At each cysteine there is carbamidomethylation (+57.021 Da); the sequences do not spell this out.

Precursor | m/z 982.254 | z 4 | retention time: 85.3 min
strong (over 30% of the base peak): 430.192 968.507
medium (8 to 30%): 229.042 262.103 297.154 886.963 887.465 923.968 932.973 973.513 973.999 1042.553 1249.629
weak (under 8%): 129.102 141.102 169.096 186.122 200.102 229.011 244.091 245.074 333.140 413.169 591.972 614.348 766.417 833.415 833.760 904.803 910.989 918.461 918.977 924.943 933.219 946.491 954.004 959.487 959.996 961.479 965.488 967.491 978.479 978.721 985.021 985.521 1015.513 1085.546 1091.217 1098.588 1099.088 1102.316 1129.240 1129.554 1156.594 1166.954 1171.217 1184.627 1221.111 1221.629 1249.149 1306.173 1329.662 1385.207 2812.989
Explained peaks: 262.103 y2 +QD; 333.140 y3 +A; 430.192 y4 +P; 614.348 b5; 886.963 b16++; 985.021 b18++ +PV; 1098.588 b20++ +NI; 1249.149 b23++ +DEG; 244.091 y2-H2O; 245.074 y2-NH3; 413.169 y4-NH3; 887.465 b16++ isotope; 985.521 b18++ isotope; 1099.088 b20++ isotope
Best candidate: KEEKVPPPRSPQAQEAPVNIDEGLTGCTIQLLPAQD, 0.60; alternatively something else, 0.40
Neutral mass: 3924.987 Da

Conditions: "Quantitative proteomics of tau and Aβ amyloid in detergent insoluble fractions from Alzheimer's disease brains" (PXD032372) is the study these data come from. Origin (species): Homo sapiens. Recorded for this sample: material: frontal cortex; clinical group: Alzheimer's disease. The protease here was Lys-N. Acquisition details: instrument Orbitrap Eclipse, fragmentation HCD.